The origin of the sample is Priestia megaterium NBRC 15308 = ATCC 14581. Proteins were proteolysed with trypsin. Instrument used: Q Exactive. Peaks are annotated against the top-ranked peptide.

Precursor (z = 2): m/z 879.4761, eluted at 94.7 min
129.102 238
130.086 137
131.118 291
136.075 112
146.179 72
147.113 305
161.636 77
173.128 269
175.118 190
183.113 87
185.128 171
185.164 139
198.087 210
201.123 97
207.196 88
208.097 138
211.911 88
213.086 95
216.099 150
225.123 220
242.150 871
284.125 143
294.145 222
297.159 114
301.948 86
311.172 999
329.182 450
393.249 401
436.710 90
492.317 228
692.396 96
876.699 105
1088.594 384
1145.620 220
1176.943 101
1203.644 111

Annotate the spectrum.
129.102 y1-18, 130.086 y1-17, 147.113 y1, 173.128 int. SI-28, 183.113 int. SI-18, 185.128 int. AL, 198.087 int. QS-18, 201.123 int. SI, 213.086 int. PD, 216.099 int. QS, 225.123 b2-17, 242.150 b2, 284.125 int. PDA, 311.172 b3-18, 329.182 b3, 393.249 y3, 492.317 y4, 692.396 y6, 1088.594 y10, 1145.620 y11

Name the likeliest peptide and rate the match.
IQSINGGPDALAEVFVK - 99%

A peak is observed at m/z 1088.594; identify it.
It is y10 at m/z 1088.594: the last 10 residues (PDALAEVFVK), charge 1+.

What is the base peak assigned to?
m/z 311.172 = b3-18; the first 3 residues (IQS), charge 1+ after loss of water.

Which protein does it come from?
2-isopropylmalate synthase (leuA, A0A0B6AII9), residues 450 to 466.

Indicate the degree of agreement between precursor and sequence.
Referenced to the computed m/z of 879.4753, the error is +1.0 ppm.